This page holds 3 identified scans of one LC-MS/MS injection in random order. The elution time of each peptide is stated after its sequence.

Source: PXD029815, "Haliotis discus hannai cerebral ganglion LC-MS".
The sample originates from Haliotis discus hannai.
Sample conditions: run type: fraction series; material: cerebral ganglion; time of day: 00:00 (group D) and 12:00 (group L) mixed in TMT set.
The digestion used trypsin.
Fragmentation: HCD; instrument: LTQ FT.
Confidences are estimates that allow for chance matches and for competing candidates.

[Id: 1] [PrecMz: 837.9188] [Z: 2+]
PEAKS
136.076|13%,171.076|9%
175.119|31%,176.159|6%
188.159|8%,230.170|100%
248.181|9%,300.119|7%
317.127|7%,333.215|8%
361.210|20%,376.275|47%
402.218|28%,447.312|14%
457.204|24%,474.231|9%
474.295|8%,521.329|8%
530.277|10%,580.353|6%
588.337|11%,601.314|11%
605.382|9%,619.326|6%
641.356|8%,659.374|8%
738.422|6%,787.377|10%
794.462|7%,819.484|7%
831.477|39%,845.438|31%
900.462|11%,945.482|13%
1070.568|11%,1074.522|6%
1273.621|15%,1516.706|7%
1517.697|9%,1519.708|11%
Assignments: 175.119 [y1] | 230.170 [whole tag] | 300.119 [int(P(ox)GE)] | 402.218 [b2] | 457.204 [y4-NH3] | 474.231 [y4] | 530.277 [b4] | 601.314 [b5] | 787.377 [b7] | 900.462 [b8] | 945.482 [y9] | 1070.568 [b10] | 1074.522 [y10] | 1273.621 [y13]
ID: (tmt)-GDAGAQ(deam)GLIGMP(ox)GER
Certainty: 99%
RT (min): 35.3

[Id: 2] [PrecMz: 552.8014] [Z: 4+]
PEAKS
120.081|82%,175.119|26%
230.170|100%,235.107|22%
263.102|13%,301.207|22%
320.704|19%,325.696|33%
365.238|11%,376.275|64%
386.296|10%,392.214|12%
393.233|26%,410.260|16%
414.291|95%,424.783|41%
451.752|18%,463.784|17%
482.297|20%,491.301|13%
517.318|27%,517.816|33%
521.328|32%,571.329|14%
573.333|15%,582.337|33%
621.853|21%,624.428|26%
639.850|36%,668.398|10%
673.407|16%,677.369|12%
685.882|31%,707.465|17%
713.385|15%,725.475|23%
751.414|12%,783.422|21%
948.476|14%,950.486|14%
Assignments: 120.081 [immonium F] | 230.170 [whole tag] | 235.107 [int(FD-CO)] | 263.102 [int(FD)] | 325.696 [b3-H2O^2+] | 376.275 [y1] | 392.214 [b4^2+] | 424.783 [y3^2+] | 482.297 [y4^2+] | 491.301 [y2] | 517.816 [y5^2+] | 521.328 [b2] | 573.333 [y6-H2O^2+] | 582.337 [y6^2+] | 639.850 [y7^2+] | 668.398 [b3] | 713.385 [y8^2+] | 783.422 [b4]
ID: YK(tmt)FDFDEADK(tmt)DK(tmt)
Certainty: 99%
RT (min): 45.1

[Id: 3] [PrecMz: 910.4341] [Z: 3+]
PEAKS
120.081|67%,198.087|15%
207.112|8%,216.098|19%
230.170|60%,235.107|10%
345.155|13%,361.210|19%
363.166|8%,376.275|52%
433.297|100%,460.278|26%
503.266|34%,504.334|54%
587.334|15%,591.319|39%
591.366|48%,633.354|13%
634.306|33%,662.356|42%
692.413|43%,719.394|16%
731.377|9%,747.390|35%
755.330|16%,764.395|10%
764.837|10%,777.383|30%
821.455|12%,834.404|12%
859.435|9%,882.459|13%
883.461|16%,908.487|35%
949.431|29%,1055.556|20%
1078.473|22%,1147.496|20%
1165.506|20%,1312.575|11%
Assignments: 120.081 [immonium F] | 198.087 [int(NT-H2O)] | 207.112 [int(SF-CO)] | 216.098 [int(NT)] | 230.170 [whole tag] | 235.107 [int(SF)] | 345.155 [int(FNT-H2O)] | 361.210 [b1] | 363.166 [int(FNT)] | 376.275 [y1] | 433.297 [y2] | 460.278 [b2] | 504.334 [y3] | 591.319 [b3] | 591.366 [y4] | 662.356 [b4] | 692.413 [y5] | 777.383 [b5] | 821.455 [y6] | 834.404 [b6] | 908.487 [y7] | 949.431 [b7] | 1055.556 [y8] | 1078.473 [b8] | 1147.496 [b9-H2O] | 1165.506 [b9] | 1312.575 [b10]
ID: (tmt)-MVMAN(deam)GDESFNTFFSETSAGK(tmt)
Certainty: 99%
RT (min): 85.3